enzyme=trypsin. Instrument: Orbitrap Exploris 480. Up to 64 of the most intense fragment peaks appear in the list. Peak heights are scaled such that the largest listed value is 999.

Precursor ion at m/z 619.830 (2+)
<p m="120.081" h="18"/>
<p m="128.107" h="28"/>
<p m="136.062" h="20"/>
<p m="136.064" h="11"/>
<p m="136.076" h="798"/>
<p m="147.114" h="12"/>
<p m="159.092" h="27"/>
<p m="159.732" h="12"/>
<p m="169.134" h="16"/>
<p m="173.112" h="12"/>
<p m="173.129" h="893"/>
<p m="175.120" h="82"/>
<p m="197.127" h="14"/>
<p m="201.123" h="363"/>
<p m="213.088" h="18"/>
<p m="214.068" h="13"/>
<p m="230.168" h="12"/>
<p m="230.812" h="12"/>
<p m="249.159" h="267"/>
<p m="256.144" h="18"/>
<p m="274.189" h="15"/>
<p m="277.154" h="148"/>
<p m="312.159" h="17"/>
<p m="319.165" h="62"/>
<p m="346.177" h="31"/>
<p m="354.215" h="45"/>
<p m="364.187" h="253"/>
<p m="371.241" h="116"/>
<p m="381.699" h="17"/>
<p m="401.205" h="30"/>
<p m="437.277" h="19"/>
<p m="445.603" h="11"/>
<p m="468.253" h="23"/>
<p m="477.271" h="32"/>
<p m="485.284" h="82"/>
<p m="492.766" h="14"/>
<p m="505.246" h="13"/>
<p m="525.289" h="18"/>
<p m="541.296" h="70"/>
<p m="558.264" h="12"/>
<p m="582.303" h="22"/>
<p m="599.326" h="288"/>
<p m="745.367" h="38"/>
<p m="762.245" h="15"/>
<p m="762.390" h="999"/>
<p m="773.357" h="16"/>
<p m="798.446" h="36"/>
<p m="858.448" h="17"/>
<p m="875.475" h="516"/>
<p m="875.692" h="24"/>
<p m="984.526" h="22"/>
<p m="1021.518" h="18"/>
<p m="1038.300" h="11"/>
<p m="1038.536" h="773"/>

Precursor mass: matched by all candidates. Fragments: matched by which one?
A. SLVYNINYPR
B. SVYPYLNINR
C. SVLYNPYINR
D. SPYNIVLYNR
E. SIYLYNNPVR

Result: E, SIYLYNNPVR. b and y ions matched: 3 for A, 1 for B, 1 for C, 1 for D and 12 for E.

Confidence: 99%
Peak identities:
136.076: imm(Y)
169.134: internal PV-CO
173.129: a2
175.120: y1
197.127: internal PV
201.123: b2
249.159: internal IY-CO
274.189: y2
277.154: internal IY
346.177: b3-H2O
354.215: y3-NH3
364.187: b3
371.241: y3
381.699: y6++
468.253: y4-NH3
477.271: b4
485.284: y4
582.303: y5-NH3
599.326: y5
745.367: y6-NH3
762.390: y6
858.448: y7-NH3
875.475: y7
1021.518: y8-NH3
1038.536: y8